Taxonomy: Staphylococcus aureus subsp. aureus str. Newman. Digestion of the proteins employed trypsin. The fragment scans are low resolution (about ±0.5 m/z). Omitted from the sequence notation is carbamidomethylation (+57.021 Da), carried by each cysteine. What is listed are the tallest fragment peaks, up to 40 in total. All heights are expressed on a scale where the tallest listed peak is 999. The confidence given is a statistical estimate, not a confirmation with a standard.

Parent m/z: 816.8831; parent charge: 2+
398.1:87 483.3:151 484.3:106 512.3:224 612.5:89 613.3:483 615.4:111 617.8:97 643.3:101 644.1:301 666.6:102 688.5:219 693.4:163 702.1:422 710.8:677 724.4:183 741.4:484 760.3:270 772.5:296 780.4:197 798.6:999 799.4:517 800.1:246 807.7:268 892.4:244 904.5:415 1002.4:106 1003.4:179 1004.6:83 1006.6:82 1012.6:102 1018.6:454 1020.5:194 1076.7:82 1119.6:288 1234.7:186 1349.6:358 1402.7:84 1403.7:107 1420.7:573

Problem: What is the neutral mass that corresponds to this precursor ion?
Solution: Neutral mass = 2 × (m/z − 1.00728) = 1631.752 Da.

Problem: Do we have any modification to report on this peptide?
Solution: Yes, it has a heavy SILAC label on K14.

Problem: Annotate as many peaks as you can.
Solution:
512.3	y4
613.3	y5 +T
741.4	y6 +Q
904.5	y7 +Y
1018.6	y8 +N
1119.6	y9 +T
1234.7	y10 +D
617.8	y10^2
1349.6	y11 +D
1420.7	y12 +A
710.8	y12^2
760.3	y13^2 +V
615.4	b6
892.4	b8 +NY
1020.5	b9 +Q
724.4	y6-NH3
1402.7	y12-H2O
1403.7	y12-NH3
702.1	y12-H2O^2
1003.4	b9-NH3
1004.6	b9-NH3+i

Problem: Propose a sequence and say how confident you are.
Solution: IVADDTNYQTNNEK(+8.01)
Match probability: 99%
Lower-ranked matches: -

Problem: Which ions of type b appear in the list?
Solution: b6, b8 and b9.

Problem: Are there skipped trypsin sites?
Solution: The peptide contains none.

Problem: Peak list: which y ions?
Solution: y4, y5, y6, y7, y8, y9, y10, y11, y12 and y13.

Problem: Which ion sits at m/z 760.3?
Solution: The m/z 760.3 peak is y13^2, meaning the last 13 residues (VADDTNYQTNNEK), charge 2+.